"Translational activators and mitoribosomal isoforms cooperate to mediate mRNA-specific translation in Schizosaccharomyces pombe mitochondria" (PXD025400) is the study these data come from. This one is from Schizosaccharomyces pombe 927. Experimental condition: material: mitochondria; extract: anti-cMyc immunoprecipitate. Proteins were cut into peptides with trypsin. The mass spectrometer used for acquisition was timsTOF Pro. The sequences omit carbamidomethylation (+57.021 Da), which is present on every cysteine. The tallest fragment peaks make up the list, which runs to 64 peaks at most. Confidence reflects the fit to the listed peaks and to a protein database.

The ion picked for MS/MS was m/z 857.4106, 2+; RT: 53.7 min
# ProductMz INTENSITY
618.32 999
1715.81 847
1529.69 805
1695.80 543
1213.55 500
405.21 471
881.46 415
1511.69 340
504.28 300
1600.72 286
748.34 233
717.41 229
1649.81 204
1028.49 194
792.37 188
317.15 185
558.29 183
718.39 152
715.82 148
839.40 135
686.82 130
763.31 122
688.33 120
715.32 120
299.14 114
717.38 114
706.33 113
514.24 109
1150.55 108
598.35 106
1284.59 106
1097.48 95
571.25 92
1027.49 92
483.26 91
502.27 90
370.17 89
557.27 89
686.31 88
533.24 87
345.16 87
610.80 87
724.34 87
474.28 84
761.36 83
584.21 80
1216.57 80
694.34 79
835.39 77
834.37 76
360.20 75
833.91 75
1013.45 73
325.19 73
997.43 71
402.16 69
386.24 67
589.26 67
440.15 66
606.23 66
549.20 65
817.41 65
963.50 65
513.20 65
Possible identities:
1. IATGSAGEM[Oxidation]YVNVETR (confidence 99%)
Elemental formula: C71H116N20O27S
Matched intensity: 44%
Backbone bonds with an ion: 12 of 15
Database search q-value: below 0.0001
Stretches of unproven order: T3-G4, E14-R16
Peak identities: y3 +ETR at 405.21, y4 +V at 504.28, y5 +N at 618.32, y6 +V at 717.38, y8 +M[Oxidation]Y at 1027.49, y8^2 at 514.24, y10 +GE at 1213.55, y11 +A at 1284.59, y12^2 +S at 686.31, y14 +TG at 1529.69, y15 +A at 1600.72, b7 at 558.29, b9 +EM[Oxidation] at 834.37, b10 +Y at 997.43, y14-H2O at 1511.69, b4-H2O at 325.19, b6-H2O at 483.26, ATGS internal at 317.15